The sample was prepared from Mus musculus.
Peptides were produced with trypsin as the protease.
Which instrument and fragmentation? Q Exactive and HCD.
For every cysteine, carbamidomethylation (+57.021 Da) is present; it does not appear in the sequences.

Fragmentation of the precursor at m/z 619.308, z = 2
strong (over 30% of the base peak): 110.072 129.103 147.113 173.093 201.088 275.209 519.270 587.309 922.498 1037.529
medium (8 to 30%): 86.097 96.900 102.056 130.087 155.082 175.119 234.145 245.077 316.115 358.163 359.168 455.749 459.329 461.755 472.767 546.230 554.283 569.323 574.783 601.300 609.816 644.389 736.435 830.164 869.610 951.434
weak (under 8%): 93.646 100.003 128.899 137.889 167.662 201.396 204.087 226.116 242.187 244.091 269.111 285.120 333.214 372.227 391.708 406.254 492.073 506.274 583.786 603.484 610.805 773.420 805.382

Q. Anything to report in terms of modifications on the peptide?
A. Modifications to report: none.

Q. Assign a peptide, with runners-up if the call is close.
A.
1) AEDGENYAIKK | 99%

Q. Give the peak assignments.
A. 86.097 (immonium L/I), 102.056 (immonium E), 129.103 (y1-H2O), 130.087 (y1-NH3), 147.113 (y1), 173.093 (a2), 201.088 (b2), 242.187 (internal-IK), 244.091 (internal-EN), 245.077 (internal-ED), 275.209 (y2), 316.115 (b3), 459.329 (y4), 461.755 (y8++), 519.270 (y9++), 574.783 (y10-H2O++), 583.786 (y10++), 736.435 (y6), 922.498 (y8), 1037.529 (y9)

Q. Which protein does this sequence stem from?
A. Tubulin-specific chaperone A (Tbca, P48428), residues 42 to 52.